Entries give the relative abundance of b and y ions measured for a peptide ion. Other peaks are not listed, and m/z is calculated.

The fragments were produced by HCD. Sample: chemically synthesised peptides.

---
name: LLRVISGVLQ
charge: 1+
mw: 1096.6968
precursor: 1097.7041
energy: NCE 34
moz: [147.076, 227.175, 260.160, 383.277, 482.345, 503.282, 595.429, 682.461, 739.482, 838.551, 871.536, 951.635]
intensity: [0.148, 0.443, 0.410, 0.803, 0.295, 0.148, 0.229, 0.229, 0.262, 0.524, 0.180, 1.000]
ann: ["y1", "b2", "y2", "b3", "b4", "y5", "b5", "b6", "b7", "b8", "y8", "b9"]

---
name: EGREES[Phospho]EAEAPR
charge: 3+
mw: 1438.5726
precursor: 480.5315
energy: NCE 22
moz: [136.589, 175.119, 236.629, 272.148, 272.172, 343.209, 449.153, 472.251, 484.671, 543.289, 549.193, 601.258, 897.299, 968.336]
intensity: [0.020, 0.040, 0.030, 0.200, 0.150, 0.620, 0.060, 1.000, 0.060, 0.450, 0.040, 0.060, 0.040, 0.020]
ann: ["y2^2+", "y1", "y4^2+", "y5^2+", "y2", "y3", "b7^2+", "y4", "b8^2+", "y5", "b9^2+", "b5", "b7", "b8"]

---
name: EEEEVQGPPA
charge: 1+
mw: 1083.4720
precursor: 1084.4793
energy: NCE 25
moz: [187.108, 259.092, 284.160, 341.182, 388.135, 469.241, 517.178, 568.309, 616.246, 697.352, 744.305, 801.326, 826.394, 898.379]
intensity: [0.050, 0.080, 1.000, 0.170, 0.050, 0.360, 0.160, 0.110, 0.260, 0.020, 0.280, 0.370, 0.020, 0.070]
ann: ["y2", "b2", "y3", "y4", "b3", "y5", "b4", "y6", "b5", "y7", "b6", "b7", "y8", "b8"]